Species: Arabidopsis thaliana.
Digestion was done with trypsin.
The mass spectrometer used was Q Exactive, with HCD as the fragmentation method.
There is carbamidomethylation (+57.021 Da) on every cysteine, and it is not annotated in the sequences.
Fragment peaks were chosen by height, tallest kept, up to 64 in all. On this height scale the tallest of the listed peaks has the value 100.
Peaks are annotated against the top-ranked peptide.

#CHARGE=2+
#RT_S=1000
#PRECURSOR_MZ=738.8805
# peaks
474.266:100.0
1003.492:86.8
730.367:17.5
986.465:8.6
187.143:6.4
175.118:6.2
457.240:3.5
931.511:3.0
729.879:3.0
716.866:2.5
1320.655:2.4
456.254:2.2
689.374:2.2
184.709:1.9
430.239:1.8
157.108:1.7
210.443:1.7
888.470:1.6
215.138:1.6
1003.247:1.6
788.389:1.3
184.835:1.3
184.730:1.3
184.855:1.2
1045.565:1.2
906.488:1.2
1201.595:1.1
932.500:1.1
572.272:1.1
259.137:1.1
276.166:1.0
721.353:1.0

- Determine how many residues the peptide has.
  Number of residues: 13.

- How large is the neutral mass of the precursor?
  The m/z less the proton mass (1.00728), all multiplied by 2, is 1475.746 Da.

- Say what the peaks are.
  y1 = 175.118; y2 = 276.166; y4 = 474.266; y7 = 788.389; y12 = 1320.655; b6 = 689.374; b8 = 888.470; b9 = 1003.492; b11 = 1201.595; y1-H2O = 157.108; y2-NH3 = 259.137; y4-H2O = 456.254; y4-NH3 = 457.240; y5-NH3 = 572.272; b9-NH3 = 986.465; prec-H2O++ = 729.879; prec-NH3++ = 730.367

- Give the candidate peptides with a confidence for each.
  RFSQGLAQDPTTR (very strong, 99%)

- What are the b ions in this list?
  b6, b8, b9 and b11.

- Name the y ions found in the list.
  y1, y2, y4, y7 and y12.

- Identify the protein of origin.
  Photosystem I P700 chlorophyll a apoprotein A2 (psaB, P56767), residues 7 to 19 (other genes whose proteins hold it: 1).